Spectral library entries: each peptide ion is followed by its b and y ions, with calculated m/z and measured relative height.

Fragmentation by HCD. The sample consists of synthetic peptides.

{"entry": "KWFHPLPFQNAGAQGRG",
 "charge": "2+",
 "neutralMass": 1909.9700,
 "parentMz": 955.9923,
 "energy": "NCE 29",
 "peakList": {"289.1619": [3, "y3"],"315.1815": [6, "b2"],"417.2205": [2, "y4"],"462.2500": [8, "b3"],"488.2576": [2, "y5"],"545.2791": [5, "y6"],"551.7731": [10, "y11++"],"599.3089": [83, "b4"],"608.3151": [2, "y12++"],"616.3162": [3, "y7"],"656.8415": [9, "y13++"],"696.3616": [3, "b5"],"725.3709": [34, "y14++"],"730.3591": [5, "y8"],"798.9052": [10, "y15++"],"809.4457": [20, "b6"],"858.4177": [4, "y9"],"891.9448": [10, "y16++"],"918.4763": [2, "b16++"],"1005.4861": [3, "y10"],"1102.5388": [54, "y11"],"1215.6229": [11, "y12"],"1295.6683": [4, "b10"],"1312.6757": [100, "y13"],"1449.7346": [4, "y14"]}}

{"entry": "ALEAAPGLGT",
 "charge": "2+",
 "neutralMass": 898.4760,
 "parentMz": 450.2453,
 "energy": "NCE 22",
 "peakList": {"120.0655": [4, "y1"],"177.0870": [5, "y2"],"185.1284": [100, "b2"],"314.1711": [26, "b3"],"385.2082": [15, "b4"],"444.2453": [16, "y5"],"456.2453": [14, "b5"],"515.2824": [3, "y6"],"586.3195": [3, "y7"],"610.3195": [4, "b7"],"715.3621": [10, "y8"],"723.4036": [5, "b8"],"780.4250": [2, "b9"]}}

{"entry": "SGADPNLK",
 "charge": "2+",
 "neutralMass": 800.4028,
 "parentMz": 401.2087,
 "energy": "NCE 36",
 "peakList": {"145.0608": [50, "b2"],"147.1128": [69, "y1"],"216.0979": [14, "b3"],"260.1969": [42, "y2"],"374.2398": [13, "y3"],"471.2926": [100, "y4"]}}

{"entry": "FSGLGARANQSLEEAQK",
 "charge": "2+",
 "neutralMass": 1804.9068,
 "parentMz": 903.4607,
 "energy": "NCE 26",
 "peakList": {"147.1128": [38, "y1"],"275.1714": [39, "y2"],"346.2085": [62, "y3"],"475.2511": [55, "y4"],"601.8174": [9, "b12++"],"604.2937": [32, "y5"],"666.3387": [26, "b13++"],"672.8469": [6, "y12++"],"689.3729": [14, "b7"],"701.3577": [19, "y13++"],"717.3777": [12, "y6"],"730.8600": [52, "b14++"],"760.4100": [9, "b8"],"766.3786": [42, "b15++"],"786.4105": [38, "y15++"],"804.4098": [18, "y7"],"829.9265": [21, "y16++"],"830.4079": [45, "b16++"],"874.4530": [16, "b9"],"1002.5115": [26, "b10"],"1046.5112": [7, "y9"],"1089.5436": [22, "b11"],"1117.5483": [8, "y10"],"1202.6277": [47, "b12"],"1331.6703": [100, "b13"],"1460.7129": [91, "b14"],"1531.7500": [99, "b15"],"1659.8085": [47, "b16"]}}

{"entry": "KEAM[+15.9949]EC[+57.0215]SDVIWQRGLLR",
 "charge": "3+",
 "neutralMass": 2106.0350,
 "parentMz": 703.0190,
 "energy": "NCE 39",
 "peakList": {"175.1190": [100, "y1"],"258.1448": [6, "b2"],"288.2030": [11, "y2"],"329.1819": [5, "b3"],"401.2871": [4, "y3"],"458.3085": [16, "y4"],"464.7774": [5, "y7++"],"521.3195": [7, "y8++"],"570.8536": [78, "y9++"],"628.3671": [6, "y10++"],"671.8831": [13, "y11++"],"751.8984": [30, "y12++"],"816.4197": [23, "y13++"],"925.4560": [6, "y15++"],"928.5475": [6, "y7"],"967.3495": [5, "b8"]}}

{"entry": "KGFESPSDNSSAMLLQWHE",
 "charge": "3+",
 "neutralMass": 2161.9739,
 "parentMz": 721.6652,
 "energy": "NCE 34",
 "peakList": {"148.0604": [63, "y1"],"186.1237": [7, "b2"],"285.1194": [100, "y2"],"333.1921": [4, "b3"],"413.2163": [4, "y6++"],"462.2347": [20, "b4"],"471.1987": [62, "y3"],"481.7143": [10, "b9++"],"525.2303": [25, "b10++"],"549.2667": [31, "b5"],"599.2573": [35, "y4"],"604.2650": [5, "b12++"],"669.7852": [6, "b13++"],"712.3413": [65, "y5"],"733.3515": [18, "b7"],"825.4254": [32, "y6"],"848.3785": [35, "b8"],"956.4658": [31, "y7"],"962.4214": [17, "b9"],"1027.5029": [12, "y8"],"1049.4534": [10, "b10"],"1114.5350": [7, "y9"],"1207.5226": [17, "b12"],"1338.5631": [9, "b13"]}}

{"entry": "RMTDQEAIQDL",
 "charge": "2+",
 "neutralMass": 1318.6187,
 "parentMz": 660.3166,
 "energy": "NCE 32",
 "peakList": {"132.1019": [25, "y1"],"247.1288": [27, "y2"],"375.1874": [17, "y3"],"381.1660": [14, "b6++"],"416.6845": [13, "b7++"],"504.2235": [18, "b4"],"632.2820": [15, "b5"],"761.3246": [41, "b6"],"832.3618": [100, "b7"],"945.4459": [70, "b8"],"1073.5044": [23, "b9"]}}

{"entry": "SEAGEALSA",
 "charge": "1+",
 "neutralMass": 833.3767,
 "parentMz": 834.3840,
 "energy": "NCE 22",
 "peakList": {"177.0870": [2, "y2"],"217.0819": [1, "b2"],"288.1190": [4, "b3"],"290.1711": [1, "y3"],"345.1405": [3, "b4"],"361.2082": [4, "y4"],"474.1831": [20, "b5"],"490.2508": [2, "y5"],"545.2202": [53, "b6"],"547.2722": [6, "y6"],"618.3093": [16, "y7"],"658.3043": [100, "b7"],"745.3363": [55, "b8"]}}